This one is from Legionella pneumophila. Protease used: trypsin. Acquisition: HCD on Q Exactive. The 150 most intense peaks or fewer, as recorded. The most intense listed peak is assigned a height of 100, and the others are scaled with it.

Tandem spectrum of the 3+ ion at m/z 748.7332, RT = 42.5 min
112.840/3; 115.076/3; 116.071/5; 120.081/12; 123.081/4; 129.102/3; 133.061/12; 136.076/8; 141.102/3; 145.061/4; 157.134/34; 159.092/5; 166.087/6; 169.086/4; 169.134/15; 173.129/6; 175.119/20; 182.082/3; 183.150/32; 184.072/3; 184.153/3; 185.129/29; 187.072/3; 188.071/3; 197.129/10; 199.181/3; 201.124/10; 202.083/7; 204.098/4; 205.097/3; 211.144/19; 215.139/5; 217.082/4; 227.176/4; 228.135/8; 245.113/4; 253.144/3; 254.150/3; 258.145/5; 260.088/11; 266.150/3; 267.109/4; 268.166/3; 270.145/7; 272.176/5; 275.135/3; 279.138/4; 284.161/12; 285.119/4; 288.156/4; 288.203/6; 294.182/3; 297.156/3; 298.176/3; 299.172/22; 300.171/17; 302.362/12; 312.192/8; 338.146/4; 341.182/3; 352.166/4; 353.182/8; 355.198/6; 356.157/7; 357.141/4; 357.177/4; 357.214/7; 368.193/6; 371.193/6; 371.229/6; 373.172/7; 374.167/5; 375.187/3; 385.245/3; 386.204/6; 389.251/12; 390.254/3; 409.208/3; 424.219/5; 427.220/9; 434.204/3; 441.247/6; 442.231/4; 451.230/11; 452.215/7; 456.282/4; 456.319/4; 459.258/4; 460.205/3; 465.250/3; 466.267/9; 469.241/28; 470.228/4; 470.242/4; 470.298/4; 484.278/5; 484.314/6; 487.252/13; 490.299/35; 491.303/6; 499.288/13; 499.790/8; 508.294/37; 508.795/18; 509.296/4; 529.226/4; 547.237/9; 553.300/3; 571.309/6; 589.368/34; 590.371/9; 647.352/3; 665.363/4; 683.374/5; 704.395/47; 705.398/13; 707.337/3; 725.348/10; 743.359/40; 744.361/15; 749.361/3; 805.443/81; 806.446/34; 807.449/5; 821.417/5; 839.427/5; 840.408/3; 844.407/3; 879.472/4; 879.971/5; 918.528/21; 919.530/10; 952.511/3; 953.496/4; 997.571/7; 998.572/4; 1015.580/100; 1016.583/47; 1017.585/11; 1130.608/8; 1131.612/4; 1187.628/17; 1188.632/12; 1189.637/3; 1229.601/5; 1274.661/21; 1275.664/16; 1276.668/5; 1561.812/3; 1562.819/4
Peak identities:
mz,ion
145.06,internal SG
157.13,a2+
169.13,internal PV-CO
173.13,internal SL-CO
175.12,y1+
183.15,internal PL-CO
184.07,internal NS-H2O
184.15,internal PL-CO M+1
185.13,b2+
197.13,internal PV
201.12,internal SL
202.08,internal NS
211.14,internal PL
215.14,internal LT
217.08,internal TD
228.14,internal LN
258.15,internal LSG
260.09,internal SGD
266.15,internal PVS-H2O
270.15,internal SSL-H2O
284.16,internal PVS
288.16,internal SSL
288.20,y2+
294.18,internal PLT-H2O
298.18,internal TPV
299.17,b3+
312.19,internal PLT
357.14,internal SGDP
368.19,b4-H2O+
371.19,internal PVSS
373.17,internal LSGD
375.19,internal SSLS
386.20,b4+
389.25,y3+
390.25,y3+ M+1
427.22,internal DPLT
459.26,a5+
469.24,b5-H2O+
470.23,b5-NH3+
470.24,b5-H2O+ M+1
484.28,internal PVSSL
487.25,b5+
490.30,y4+
491.30,y4+ M+1
499.29,y9-H2O++
499.79,y9-H2O++ M+1
508.29,y9++
508.80,y9++ M+1
509.30,y9++ M+2
571.31,internal PVSSLS
589.37,y5+
590.37,y5+ M+1
665.36,b7-H2O+
683.37,b7+
704.40,y6+
705.40,y6+ M+1
805.44,y7+
806.45,y7+ M+1
807.45,y7+ M+2
839.43,b9-H2O+
840.41,b9-NH3+
879.47,y17++
879.97,y17++ M+1
918.53,y8+
919.53,y8+ M+1
952.51,b10-H2O+
953.50,b10-NH3+
997.57,y9-H2O+
998.57,y9-H2O+ M+1
1015.58,y9+
1016.58,y9+ M+1
1017.59,y9+ M+2
1130.61,y10+
1131.61,y10+ M+1
1187.63,y11+
1188.63,y11+ M+1
1189.64,y11+ M+2
1229.60,b13+
1274.66,y12+
1275.66,y12+ M+1
1276.67,y12+ M+2
1561.81,y15+
1562.82,y15+ M+1
Best hit: ALNSTPVSSLSGDPLTDVTTLR (confidence 0.99)
Modifications: none
Formula: C95H162N26O36
Explained intensity: 74%
Backbone bonds with an ion: 17 of 21
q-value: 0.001
Measured neutral mass: 2243.178 Da